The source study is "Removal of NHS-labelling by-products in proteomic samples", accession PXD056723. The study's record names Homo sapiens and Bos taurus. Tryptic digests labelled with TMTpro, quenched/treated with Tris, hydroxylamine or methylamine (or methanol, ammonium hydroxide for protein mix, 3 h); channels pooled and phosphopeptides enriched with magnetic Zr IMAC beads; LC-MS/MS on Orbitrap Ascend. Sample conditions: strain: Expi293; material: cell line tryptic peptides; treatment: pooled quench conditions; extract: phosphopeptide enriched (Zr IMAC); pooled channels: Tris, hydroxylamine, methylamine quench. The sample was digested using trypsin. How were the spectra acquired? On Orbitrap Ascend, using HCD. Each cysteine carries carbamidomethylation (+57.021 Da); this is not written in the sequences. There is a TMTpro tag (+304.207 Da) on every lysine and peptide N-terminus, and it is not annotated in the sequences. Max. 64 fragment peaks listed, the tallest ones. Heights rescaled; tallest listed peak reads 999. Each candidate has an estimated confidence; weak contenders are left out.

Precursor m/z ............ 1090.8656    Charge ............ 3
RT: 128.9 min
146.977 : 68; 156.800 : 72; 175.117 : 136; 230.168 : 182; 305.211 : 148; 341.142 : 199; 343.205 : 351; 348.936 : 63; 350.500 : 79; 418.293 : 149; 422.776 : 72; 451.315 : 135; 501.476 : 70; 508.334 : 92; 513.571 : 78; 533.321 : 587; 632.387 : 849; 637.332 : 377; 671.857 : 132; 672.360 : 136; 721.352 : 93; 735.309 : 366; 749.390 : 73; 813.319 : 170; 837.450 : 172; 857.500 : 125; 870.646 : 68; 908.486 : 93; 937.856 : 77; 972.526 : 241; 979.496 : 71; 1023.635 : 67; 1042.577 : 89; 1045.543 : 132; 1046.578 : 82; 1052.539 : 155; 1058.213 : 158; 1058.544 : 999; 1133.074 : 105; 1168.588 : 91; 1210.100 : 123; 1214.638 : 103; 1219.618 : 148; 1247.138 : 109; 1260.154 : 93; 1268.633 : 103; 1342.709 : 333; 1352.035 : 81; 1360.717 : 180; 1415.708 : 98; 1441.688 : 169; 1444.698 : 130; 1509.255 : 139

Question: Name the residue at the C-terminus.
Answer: Arginine (R)

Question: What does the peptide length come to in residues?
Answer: Number of residues: 27.

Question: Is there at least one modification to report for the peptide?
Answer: Yes, the peptide is modified: phosphorylation on S24.

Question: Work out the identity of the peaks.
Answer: y1 175.12, tag ion 305.21, internal PQD 341.14, y3 343.21, b1 418.29, b2 533.32, b3 632.39, y6-H3PO4 637.33, y13-H3PO4++ 671.86, y13-H3PO4++ isotope 672.36, y6 735.31, y8-H3PO4 837.45, b5 857.50, y9-H3PO4 908.49, b6 972.53, y10-H3PO4 1045.54, p-H3PO4+++ 1058.21, b18++ 1133.07, b19++ 1168.59, b20-H2O++ 1210.10, b8 1214.64, b21++ 1268.63, y13-H3PO4 1342.71, b24-H3PO4++ 1415.71, b10 1444.70

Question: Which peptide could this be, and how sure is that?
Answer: IDVPQDLEDDLTATPLSHATVPQS(+79.97)PAR
Certainty: near certain

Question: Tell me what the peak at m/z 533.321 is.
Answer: m/z 533.321 is labelled b2, which refers to the first 2 residues (ID), charge 1+.